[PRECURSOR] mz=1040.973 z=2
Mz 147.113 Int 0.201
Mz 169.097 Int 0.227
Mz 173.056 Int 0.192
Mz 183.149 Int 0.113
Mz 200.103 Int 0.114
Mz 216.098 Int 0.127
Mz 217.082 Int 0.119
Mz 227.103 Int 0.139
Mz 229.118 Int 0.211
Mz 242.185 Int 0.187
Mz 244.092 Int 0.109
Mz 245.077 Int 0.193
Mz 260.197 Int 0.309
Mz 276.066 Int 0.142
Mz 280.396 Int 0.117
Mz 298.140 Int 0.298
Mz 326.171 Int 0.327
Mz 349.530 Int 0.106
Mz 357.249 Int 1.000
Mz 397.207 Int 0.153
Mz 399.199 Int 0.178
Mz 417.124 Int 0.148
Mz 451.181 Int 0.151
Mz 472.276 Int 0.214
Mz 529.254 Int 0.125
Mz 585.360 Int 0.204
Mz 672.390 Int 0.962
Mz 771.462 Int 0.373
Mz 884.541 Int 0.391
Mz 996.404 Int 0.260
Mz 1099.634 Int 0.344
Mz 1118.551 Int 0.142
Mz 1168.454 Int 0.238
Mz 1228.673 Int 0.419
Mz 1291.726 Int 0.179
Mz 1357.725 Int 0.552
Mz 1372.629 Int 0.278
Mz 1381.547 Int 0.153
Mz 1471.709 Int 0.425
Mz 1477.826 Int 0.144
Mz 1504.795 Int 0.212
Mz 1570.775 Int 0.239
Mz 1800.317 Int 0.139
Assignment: GDEDC[+57.0215]FEESQLVSLDPIK (confident)
Elemental formula: C88H137N21O35S | Calculated monoisotopic mass: 2079.9307 Da | Intensity explained: 63% | Backbone bonds with an ion: 14 of 17 | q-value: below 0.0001 | Protein's organism: Dicentrarchus labrax
Fragment ions: y3 (357.249), y6 (672.390), y12 (1357.725), y11 (1228.673), y8 (884.541), y7 (771.462), y10 (1099.634), int. LDP (326.171), y2 (260.197), y4 (472.276), y13 (1504.795), int. LD (229.118), y5 (585.360), y1 (147.113), int. DE (245.077), b2 (173.056), y2-H2O (242.185), b4 (417.124), int. DC[+57.0215] (276.066), int. SQ (216.098), int. ES (217.082)
Likely also present: GAQAAIVVYDITNEESFVR/2 at m/z 1041.52, with b5 (399.199), y11 (1372.629), y12 (1471.709), y13 (1570.775)

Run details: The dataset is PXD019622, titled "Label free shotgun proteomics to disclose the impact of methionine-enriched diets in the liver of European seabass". Sample organism: Dicentrarchus labrax. Liver protein extracted in urea/thiourea/CHAPS, 2-D cleanup, SP3 preparation, Trypsin/LysC digestion; nanoLC on 50 cm C18 EASY-Spray column coupled to Q Exactive, positive DDA top-10 HCD; TOP3 precursor-intensity label-free quantification. Experimental condition: material: liver; time: 85 days of feeding. Protease for the digest: trypsin. Analysis was carried out on Q Exactive.